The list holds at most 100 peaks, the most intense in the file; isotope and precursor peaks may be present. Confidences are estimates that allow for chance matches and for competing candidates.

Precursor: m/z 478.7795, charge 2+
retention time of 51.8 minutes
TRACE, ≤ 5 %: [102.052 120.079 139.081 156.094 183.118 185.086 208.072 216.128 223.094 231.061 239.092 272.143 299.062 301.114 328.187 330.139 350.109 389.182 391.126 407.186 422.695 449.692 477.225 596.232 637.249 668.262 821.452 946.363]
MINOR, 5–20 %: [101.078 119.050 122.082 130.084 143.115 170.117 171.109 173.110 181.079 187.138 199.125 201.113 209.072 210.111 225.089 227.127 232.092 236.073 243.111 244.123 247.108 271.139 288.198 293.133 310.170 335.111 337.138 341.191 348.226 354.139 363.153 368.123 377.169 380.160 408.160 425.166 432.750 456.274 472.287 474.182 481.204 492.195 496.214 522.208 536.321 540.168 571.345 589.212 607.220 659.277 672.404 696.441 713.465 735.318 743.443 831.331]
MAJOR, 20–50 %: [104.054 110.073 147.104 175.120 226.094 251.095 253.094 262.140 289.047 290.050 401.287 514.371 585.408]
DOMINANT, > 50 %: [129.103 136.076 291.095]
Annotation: y1 +R = 175.120; y3 +LI = 401.287; y4 +I = 514.371; y5 +A = 585.408; y6 +Q = 713.465; y6-NH3 = 696.441; b3-H2O = 354.139
Peptide call: ENQAILIR (prob. 90%)
Calculated monoisotopic mass: 955.5451 Da
Precursor mass error: -0.7 ppm
Cleavages seen: 5 of 7
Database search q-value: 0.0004
Neutral mass: 955.544 Da
Order not fixed by the main ion series: E1-N2

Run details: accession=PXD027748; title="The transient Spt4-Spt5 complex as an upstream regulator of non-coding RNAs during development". Species of origin: Paramecium tetraurelia. Recorded for this sample: material: whole-cell extract; time: beginning of sexual cycle (meiosis); medium: WGP medium, then starved; extract: anti-FLAG immunoprecipitate. Proteins were cut into peptides with trypsin. Spectrometer: Q Exactive.